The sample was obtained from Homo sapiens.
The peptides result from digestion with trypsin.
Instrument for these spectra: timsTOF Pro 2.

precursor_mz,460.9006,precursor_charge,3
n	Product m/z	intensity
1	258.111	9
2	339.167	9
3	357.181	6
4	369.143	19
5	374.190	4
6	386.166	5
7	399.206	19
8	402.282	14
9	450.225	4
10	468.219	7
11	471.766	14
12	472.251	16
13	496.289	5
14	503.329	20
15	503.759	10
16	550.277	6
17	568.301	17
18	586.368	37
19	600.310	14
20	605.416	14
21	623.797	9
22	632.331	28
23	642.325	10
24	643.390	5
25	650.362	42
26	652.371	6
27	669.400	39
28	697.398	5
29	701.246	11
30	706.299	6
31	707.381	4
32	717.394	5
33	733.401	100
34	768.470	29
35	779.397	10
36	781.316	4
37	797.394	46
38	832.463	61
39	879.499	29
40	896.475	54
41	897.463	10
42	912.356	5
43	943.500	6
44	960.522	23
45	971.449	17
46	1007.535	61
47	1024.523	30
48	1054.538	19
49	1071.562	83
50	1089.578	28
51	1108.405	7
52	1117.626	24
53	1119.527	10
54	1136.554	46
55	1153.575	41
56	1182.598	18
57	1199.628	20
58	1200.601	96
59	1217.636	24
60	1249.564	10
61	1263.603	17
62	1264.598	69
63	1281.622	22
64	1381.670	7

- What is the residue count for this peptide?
  Peptide length = 11 residues.

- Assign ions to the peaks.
  402.282  y(3) +VKR
503.329  y(4) +T
650.362  y(5) +M[Oxidation]
797.394  y(6) +M[Oxidation]
399.206  y(6)(2+)
896.475  y(7) +V
1024.523  y(8) +Q
1153.575  y(9) +E
1281.622  y(10) +Q
357.181  b(3) +VQE
586.368  y(5)-64
733.401  y(6)-64
779.397  y(6)-18
960.522  y(8)-64
503.759  y(8)-18(2+)
1089.578  y(9)-64
1136.554  y(9)-17
1217.636  y(10)-64
1263.603  y(10)-18
1264.598  y(10)-17
339.167  b(3)-18
386.166  QEQ internal

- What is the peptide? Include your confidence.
  VQEQVM[Oxidation]M[Oxidation]TVKR (99%)

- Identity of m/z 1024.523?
  The ion observed at m/z 1024.523 is y(8). It represents the last 8 residues (QVMMTVKR), charge 1+.